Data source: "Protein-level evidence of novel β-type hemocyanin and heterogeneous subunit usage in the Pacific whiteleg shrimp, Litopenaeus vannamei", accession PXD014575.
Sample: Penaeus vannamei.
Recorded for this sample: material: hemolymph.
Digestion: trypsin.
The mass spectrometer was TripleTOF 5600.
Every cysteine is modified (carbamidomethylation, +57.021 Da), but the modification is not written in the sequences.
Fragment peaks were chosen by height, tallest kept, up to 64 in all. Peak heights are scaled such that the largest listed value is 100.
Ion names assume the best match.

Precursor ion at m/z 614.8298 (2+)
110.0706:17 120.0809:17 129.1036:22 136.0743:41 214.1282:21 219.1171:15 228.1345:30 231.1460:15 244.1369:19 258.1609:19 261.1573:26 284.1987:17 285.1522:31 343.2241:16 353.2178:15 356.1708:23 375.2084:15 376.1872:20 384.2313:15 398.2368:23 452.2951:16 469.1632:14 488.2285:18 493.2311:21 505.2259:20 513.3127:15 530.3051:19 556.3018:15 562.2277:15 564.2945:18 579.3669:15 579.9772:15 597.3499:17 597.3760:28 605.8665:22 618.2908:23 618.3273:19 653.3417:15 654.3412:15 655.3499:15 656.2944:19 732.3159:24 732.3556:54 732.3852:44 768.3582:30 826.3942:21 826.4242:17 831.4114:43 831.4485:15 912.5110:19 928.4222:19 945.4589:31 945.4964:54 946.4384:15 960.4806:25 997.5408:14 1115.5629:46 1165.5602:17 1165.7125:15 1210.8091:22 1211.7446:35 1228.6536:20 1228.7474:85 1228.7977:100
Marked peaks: 261.1573 = y2+ +NK; 376.1872 = y3+ +D; 505.2259 = y4+ +E; 732.3556 = y6+ +NI; 831.4114 = y7+ +V; 945.4589 = y8+ +N; 1115.5629 = y10+ +GI; 284.1987 = b3+ +LGI; 398.2368 = b4+ +N; 129.1036 = y1-H2O+; 928.4222 = y8-NH3+; 1228.6536 = prec+
Candidate peptides:
* LGINVNIEDNK (near certain, 99%)
Formula: C52H89N15O19
Calculated monoisotopic mass: 1227.6459 Da
Mass error: -0.7 ppm
Intensity explained: 22%
Backbone bonds with an ion: 7 of 10
Protein match: Mucin-2-like (C7M84_020191, A0A423U948)
Protein positions: 188-198
Organism: Penaeus vannamei
Observed mass: 1227.645 Da
Order taken from the database: G2-I3, N6-I7, N10-K11